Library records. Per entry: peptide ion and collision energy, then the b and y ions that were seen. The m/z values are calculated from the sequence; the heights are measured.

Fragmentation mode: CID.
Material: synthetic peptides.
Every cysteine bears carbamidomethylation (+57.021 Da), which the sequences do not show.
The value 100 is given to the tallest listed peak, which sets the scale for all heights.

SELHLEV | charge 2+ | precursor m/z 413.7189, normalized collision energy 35
118.086 3 y1
217.082 36 b2
247.129 2 y2
330.166 2 b3
355.179 42 b6²⁺
360.213 3 y3
370.203 2 y6²⁺
467.225 6 b4
497.272 5 y4
580.309 10 b5
610.356 76 y5
709.352 100 b6
739.398 2 y6

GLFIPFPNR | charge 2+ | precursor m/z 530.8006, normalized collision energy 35
315.672 2 y5²⁺
318.181 22 b3
372.214 4 y6²⁺
386.215 3 y3
431.265 53 b4
445.748 6 y7²⁺
630.336 100 y5
675.386 2 b6
743.420 4 y6
890.488 2 y7

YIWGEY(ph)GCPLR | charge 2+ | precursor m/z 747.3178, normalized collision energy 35
277.155 5 b2
385.256 16 y3
463.234 8 b3
487.694 2 y7²⁺
520.255 7 b4
545.286 4 y4
602.308 14 y5
609.244 100 y9²⁺
649.298 5 b5
665.786 6 y10²⁺
845.338 14 y6
892.328 6 b6
949.349 2 b7
974.380 6 y7
1031.402 43 y8
1109.380 11 b8
1217.481 19 y9
1319.517 7 b10

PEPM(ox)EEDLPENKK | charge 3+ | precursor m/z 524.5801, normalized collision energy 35
227.103 10 b2
308.177 10 y5²⁺
364.719 20 y6²⁺
389.251 2 y3
471.191 2 b4
486.753 5 y8²⁺
518.293 3 y4
551.275 1 y9²⁺
600.233 4 b5
615.346 22 y5
673.319 100 y11²⁺
728.430 5 y6
729.276 6 b6
737.840 3 y12²⁺
843.457 2 y7
844.303 16 b7
957.387 2 b8

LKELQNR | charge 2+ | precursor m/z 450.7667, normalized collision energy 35
175.119 4 y1
242.186 16 b2
289.162 4 y2
371.229 13 b3
394.225 45 y6²⁺
417.220 13 y3
484.313 3 b4
530.305 29 y4
612.372 2 b5
659.347 100 y5
726.414 1 b6
787.442 3 y6

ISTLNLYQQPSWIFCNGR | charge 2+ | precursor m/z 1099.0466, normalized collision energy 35
346.183 1 y3
506.214 8 y4
529.298 2 b5
642.382 3 b6
653.282 29 y5
766.366 19 y6
805.445 4 b7
891.923 4 y14²⁺
933.504 7 b8
948.465 5 y15²⁺
952.446 8 y7
998.989 2 y16²⁺
1039.478 4 y8
1042.505 2 y17²⁺
1061.563 28 b9
1136.531 100 y9
1158.615 2 b10
1245.647 2 b11
1264.589 32 y10
1392.648 21 y11
1431.727 5 b12
1544.811 8 b13
1555.711 17 y12
1668.795 3 y13
1691.879 3 b14
1782.838 2 y14

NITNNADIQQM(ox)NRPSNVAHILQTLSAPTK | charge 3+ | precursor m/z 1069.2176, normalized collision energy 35
345.213 14 y3
416.250 7 y4
443.225 5 b4
503.282 12 y5
557.268 7 b5
604.854 10 y11²⁺
616.366 7 y6
628.305 7 b6
640.372 12 y12²⁺
689.906 2 y13²⁺
717.414 14 y7
743.332 14 b7
746.928 7 y14²⁺
765.360 5 b13²⁺
790.444 2 y15²⁺
813.886 7 b14²⁺
838.970 10 y16²⁺
845.473 19 y8
856.416 14 b8
857.402 10 b15²⁺
914.424 12 b16²⁺
917.021 19 y17²⁺
958.557 55 y9
963.958 19 b17²⁺
974.042 24 y18²⁺
984.474 19 b9
999.477 10 b18²⁺
1047.560 14 y19²⁺
1071.641 7 y10
1111.589 33 y20²⁺
1112.533 14 b10
1124.548 19 b20²⁺
1175.618 57 y21²⁺
1181.090 17 b21²⁺
1208.700 31 y11
1232.161 88 y22²⁺
1245.119 5 b22²⁺
1259.568 5 b11
1279.737 21 y12
1289.674 79 y23²⁺
1295.643 14 b23²⁺
1325.193 24 y24²⁺
1352.185 10 b24²⁺
1373.611 14 b12
1378.805 12 y13
1382.214 24 y25²⁺
1395.701 14 b25²⁺
1431.220 29 b26²⁺
1439.235 55 y26²⁺
1479.746 7 b27²⁺
1489.759 100 y27²⁺
1492.848 5 y14
1529.713 10 b13
1546.301 2 y28²⁺
1579.880 2 y15
1676.933 10 y16
1713.797 2 b15
1926.909 2 b17
1997.946 5 b18

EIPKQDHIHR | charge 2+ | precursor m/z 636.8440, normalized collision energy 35
312.178 4 y2
356.187 2 b6²⁺
425.262 4 y3
515.781 100 y8²⁺
562.321 19 y4
572.323 8 y9²⁺
596.340 2 b5
677.348 2 y5
711.367 7 b6
805.406 7 y6
848.426 1 b7
961.510 2 b8
1030.554 7 y8
1143.638 3 y9

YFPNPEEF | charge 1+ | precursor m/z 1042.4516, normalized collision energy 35
521.224 33 y4
522.235 3 b4
635.267 2 y5
732.320 100 y6
748.330 3 b6
877.373 19 b7
879.388 2 y7

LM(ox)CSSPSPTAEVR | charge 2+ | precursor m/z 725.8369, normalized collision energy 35
261.127 7 b2
274.187 5 y2
403.230 6 y3
421.157 9 b3
474.267 4 y4
508.189 5 b4
575.315 1 y5
595.221 22 b5
595.777 3 y11²⁺
669.295 9 y12²⁺
672.367 26 y6
759.400 5 y7
779.306 6 b7
856.452 100 y8
943.484 24 y9
977.407 3 b9
1030.516 18 y10
1048.444 5 b10
1177.486 7 b11
1190.547 49 y11
1276.555 7 b12

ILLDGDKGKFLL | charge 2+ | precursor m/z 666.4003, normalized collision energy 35
227.175 29 b2
245.186 13 y2
340.259 6 b3
353.237 2 y6²⁺
392.254 4 y3
439.261 5 y8²⁺
455.286 17 b4
470.777 4 b9²⁺
496.774 9 y9²⁺
512.308 4 b5
520.349 2 y4
544.311 40 b10²⁺
553.316 82 y10²⁺
577.371 11 y5
600.853 100 b11²⁺
609.858 57 y11²⁺
627.335 14 b6
705.466 18 y6
755.430 6 b7
812.451 2 b8
820.493 4 y7
877.514 26 y8
940.546 22 b9
992.541 28 y9
1087.615 25 b10
1105.625 27 y10
1200.699 4 b11
1218.709 1 y11

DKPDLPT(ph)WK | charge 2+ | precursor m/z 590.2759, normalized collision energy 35
244.129 16 b2
333.192 16 y2
333.676 3 b6²⁺
341.182 2 b3
420.189 2 y6²⁺
456.209 24 b4
468.715 7 y7²⁺
514.206 8 y3
517.223 1 b8²⁺
532.762 82 y8²⁺
569.293 20 b5
611.259 20 y4
666.346 2 b6
724.343 14 y5
839.370 22 y6
847.360 2 b7
936.423 100 y7
1033.439 3 b8